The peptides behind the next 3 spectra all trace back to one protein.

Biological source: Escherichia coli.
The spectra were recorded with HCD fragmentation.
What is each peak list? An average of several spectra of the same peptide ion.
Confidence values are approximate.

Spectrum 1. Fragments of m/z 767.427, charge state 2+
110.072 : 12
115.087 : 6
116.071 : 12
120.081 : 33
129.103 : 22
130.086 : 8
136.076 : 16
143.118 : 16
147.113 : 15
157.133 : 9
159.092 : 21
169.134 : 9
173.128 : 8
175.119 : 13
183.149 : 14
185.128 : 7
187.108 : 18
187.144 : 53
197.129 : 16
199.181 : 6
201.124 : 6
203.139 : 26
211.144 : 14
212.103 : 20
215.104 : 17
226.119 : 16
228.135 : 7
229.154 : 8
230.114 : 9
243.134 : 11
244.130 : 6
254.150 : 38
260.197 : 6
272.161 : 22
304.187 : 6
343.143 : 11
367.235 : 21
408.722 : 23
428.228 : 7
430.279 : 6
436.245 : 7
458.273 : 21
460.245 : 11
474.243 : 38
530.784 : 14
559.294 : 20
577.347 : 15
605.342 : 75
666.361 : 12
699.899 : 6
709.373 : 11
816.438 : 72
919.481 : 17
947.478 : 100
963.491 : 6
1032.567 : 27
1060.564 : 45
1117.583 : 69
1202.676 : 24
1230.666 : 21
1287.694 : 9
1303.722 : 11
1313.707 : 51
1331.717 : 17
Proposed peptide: RSTIFPNMIGLTIA 99%
Fragment assignments:
203.139  y2
304.187  y3
458.273  b4
605.342  b5
816.438  b7
408.722  b7^2+
947.478  b8
474.243  b8^2+
1060.564  b9
530.784  b9^2+
1117.583  b10
559.294  b10^2+
1230.666  b11
1331.717  b12
666.361  b12^2+
185.128  y2-H2O
1313.707  b12-H2O
430.279  a4
577.347  a5
919.481  a8
1032.567  a9
1202.676  a11
1303.722  a12
212.103  internal PN
254.150  internal GLT-H2O
272.161  internal GLT
343.143  internal PNM
120.081  immonium F

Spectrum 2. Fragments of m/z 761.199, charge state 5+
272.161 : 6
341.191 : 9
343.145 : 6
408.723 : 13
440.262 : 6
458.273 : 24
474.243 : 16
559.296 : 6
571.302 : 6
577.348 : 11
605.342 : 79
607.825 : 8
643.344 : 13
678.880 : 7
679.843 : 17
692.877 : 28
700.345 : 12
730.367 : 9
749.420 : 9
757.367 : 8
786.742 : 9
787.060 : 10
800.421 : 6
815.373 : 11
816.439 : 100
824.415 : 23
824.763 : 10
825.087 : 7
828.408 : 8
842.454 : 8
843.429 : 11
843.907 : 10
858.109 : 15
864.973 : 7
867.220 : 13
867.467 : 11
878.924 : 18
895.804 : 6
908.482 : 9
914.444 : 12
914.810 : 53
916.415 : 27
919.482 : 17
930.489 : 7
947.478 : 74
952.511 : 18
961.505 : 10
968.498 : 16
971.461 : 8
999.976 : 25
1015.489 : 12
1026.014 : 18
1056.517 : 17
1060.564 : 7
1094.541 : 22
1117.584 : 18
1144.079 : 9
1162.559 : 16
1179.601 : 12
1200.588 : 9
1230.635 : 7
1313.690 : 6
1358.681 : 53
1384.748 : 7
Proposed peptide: RSTIFPNMIGLTIAVHN[+0.9840]GRQHVPVFVTDEMVGHK 99%
Fragment assignments:
341.191  y3
440.262  y4
571.302  y5
700.345  y6
815.373  y7
916.415  y8
1015.489  y9
1162.559  y10
1358.681  y12
679.843  y12^2+
968.498  y17^2+
1026.014  y18^2+
1094.541  y19^2+
1144.079  y20^2+
1179.601  y21^2+
858.109  y23^3+
895.804  y24^3+
914.810  y25^3+
952.511  y26^3+
458.273  b4
605.342  b5
816.439  b7
408.723  b7^2+
947.478  b8
474.243  b8^2+
1060.564  b9
1117.584  b10
559.296  b10^2+
749.420  b14-H2O^2+
577.348  a5
919.482  a8
272.161  internal GLT
343.145  internal PNM

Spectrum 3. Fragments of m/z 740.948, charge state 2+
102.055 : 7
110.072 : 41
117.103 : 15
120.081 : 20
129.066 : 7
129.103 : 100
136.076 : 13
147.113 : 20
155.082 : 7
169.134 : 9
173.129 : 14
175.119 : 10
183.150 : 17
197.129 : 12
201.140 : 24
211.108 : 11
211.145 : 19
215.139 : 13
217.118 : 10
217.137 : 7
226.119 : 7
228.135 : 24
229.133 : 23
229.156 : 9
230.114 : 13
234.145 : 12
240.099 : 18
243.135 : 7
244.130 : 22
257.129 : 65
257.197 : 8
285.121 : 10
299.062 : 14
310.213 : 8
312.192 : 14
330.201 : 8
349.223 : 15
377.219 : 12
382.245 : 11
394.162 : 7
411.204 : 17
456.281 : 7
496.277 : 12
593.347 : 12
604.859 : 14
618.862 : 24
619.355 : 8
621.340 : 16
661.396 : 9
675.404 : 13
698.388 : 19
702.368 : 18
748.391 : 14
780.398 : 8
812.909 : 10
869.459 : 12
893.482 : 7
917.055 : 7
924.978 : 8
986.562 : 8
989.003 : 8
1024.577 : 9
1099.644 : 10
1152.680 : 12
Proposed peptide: SLKKGPFIDLHLL 99%
Fragment assignments:
382.245  y3
1024.577  y9
1152.680  y10
986.562  b9
1099.644  b10
618.862  b11^2+
675.404  b12^2+
312.192  b3-NH3
173.129  a2
110.072  immonium H
120.081  immonium F
619.355  b11^2+ isotope

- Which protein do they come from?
  Small ribosomal subunit protein uS19 (rpsS, P0A7U3).

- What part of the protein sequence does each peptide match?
  SLKKGPFIDLHLL (4-16), RSTIFPNMIGLTIA (37-50), RSTIFPNMIGLTIAVHNGRQHVPVFVTDEMVGHK (37-70).

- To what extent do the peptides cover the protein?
  47 of 92 residues covered (51%).